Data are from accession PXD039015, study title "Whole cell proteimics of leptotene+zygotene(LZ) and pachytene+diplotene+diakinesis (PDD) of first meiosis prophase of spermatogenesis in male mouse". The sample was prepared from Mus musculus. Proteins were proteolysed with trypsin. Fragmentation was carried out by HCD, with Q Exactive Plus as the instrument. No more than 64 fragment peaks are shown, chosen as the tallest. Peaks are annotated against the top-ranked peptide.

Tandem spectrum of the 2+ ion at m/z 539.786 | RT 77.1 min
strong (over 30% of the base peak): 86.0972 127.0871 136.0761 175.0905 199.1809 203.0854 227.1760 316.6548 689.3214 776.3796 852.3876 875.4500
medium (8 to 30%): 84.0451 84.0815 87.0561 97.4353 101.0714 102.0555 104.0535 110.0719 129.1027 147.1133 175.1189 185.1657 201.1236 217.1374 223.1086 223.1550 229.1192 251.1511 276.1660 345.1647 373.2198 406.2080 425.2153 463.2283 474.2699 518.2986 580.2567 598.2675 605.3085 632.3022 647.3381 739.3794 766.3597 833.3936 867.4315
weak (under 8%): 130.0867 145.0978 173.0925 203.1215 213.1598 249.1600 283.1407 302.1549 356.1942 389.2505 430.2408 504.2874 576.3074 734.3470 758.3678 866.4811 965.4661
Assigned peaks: 175.1189 -> y1 +R, 406.2080 -> y4 +SSG, 632.3022 -> y6 +PE, 316.6548 -> y6^2+, 689.3214 -> y7 +G, 345.1647 -> y7^2+, 852.3876 -> y8 +Y, 965.4661 -> y9 +L, 227.1760 -> b2 +LL, 199.1809 -> a2, 84.0451 -> imm(E-18), 86.0972 -> imm(L/I), 102.0555 -> imm(E), 136.0761 -> imm(Y)
Possible sequences:
#1 LLYGPESSGR (confidence 90%)
Formula: C47H75N13O16 | Calculated mass: 1077.5455 Da | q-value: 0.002 | Source protein: Nucleolar pre-ribosomal-associated protein 1 (Urb1, Q571H0) | Species: Mus musculus | Order not fixed by the main ion series: P5-E6, S7-G9
Likely interfering peptide: HLMESPANEMTPTR (3+, m/z 538.59): 251.1511 -> b2, 276.1660 -> y2, 373.2198 -> y3, 474.2699 -> y4, 598.2675 -> b5, 605.3085 -> y5, 734.3470 -> y6, 766.3597 -> b7